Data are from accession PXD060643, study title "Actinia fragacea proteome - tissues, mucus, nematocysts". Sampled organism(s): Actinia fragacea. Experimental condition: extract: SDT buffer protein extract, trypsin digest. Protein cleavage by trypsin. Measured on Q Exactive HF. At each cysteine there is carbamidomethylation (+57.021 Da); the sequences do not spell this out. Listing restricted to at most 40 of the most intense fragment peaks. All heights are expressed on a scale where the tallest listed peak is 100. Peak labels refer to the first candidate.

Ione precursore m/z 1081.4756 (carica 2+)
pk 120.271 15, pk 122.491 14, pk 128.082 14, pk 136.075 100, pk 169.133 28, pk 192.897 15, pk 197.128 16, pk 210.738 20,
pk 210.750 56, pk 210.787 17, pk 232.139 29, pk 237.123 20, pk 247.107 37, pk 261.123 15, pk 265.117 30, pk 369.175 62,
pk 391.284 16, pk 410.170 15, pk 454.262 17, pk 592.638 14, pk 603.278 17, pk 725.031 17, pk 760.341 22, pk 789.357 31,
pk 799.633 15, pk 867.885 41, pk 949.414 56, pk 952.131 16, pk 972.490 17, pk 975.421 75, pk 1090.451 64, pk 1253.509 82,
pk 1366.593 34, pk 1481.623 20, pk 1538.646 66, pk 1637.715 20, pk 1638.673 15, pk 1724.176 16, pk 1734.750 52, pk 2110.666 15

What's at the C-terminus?
Arginine, i.e. R.

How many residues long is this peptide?
Peptide length = 18 residues.

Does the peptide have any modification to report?
No.

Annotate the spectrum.
  232.139 y2
  603.278 y5
  789.357 y6
  975.421 y8
  1090.451 y9
  1253.509 y10
  1366.593 y11
  1481.623 y12
  1538.646 y13
  1637.715 y14
  1734.750 y15
  867.885 y15++
  949.414 y16++
  265.117 b2
  247.107 b2-H2O
  410.170 b3-H2O
  237.123 a2
  169.133 int. PV-CO
  197.128 int. PV
  261.123 int. YP
  369.175 int. PVGD
  136.075 imm. Y

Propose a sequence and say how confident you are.
YTYPVGDIYDGEWNQEGR (very high, 99%)